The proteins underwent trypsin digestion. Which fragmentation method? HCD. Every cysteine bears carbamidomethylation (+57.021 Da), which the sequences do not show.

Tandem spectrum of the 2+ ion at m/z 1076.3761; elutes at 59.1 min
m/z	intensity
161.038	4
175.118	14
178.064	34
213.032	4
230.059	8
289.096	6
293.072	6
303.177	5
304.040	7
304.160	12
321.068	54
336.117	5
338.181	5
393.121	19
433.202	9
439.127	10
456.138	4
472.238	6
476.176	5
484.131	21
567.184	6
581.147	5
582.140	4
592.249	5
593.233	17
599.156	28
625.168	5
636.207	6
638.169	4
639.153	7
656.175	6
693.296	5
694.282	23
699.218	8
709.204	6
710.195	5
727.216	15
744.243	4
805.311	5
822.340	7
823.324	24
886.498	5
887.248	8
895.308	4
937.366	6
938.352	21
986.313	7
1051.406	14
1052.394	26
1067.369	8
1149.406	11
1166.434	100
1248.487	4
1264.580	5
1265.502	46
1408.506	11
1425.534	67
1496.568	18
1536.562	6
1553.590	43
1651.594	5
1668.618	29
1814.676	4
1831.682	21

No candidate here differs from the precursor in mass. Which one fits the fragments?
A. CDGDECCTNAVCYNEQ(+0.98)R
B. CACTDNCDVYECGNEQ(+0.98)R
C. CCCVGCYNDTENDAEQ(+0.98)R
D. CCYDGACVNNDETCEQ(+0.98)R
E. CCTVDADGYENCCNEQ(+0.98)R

Answer: D

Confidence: 99%
Ions assigned: 175.118 -> y1+; 304.160 -> y2+; 433.202 -> y3+; 593.233 -> y4+; 694.282 -> y5+; 823.324 -> y6+; 938.352 -> y7+; 1052.394 -> y8+; 1166.434 -> y9+; 1265.502 -> y10+; 1425.534 -> y11+; 1496.568 -> y12+; 1553.590 -> y13+; 1668.618 -> y14+; 1831.682 -> y15+; 321.068 -> b2+; 484.131 -> b3+; 599.156 -> b4+; 656.175 -> b5+; 727.216 -> b6+; 887.248 -> b7+; 986.313 -> b8+; 805.311 -> y6-H2O+; 1149.406 -> y9-NH3+; 1248.487 -> y10-NH3+; 1408.506 -> y11-NH3+; 1536.562 -> y13-NH3+; 1651.594 -> y14-NH3+; 581.147 -> b4-H2O+; 638.169 -> b5-H2O+; 709.204 -> b6-H2O+; 293.072 -> a2+; 456.138 -> a3+; 699.218 -> a6+; 1067.369 -> prec-H2O++; 289.096 -> int GAC; 336.117 -> int YDG; 439.127 -> int CYD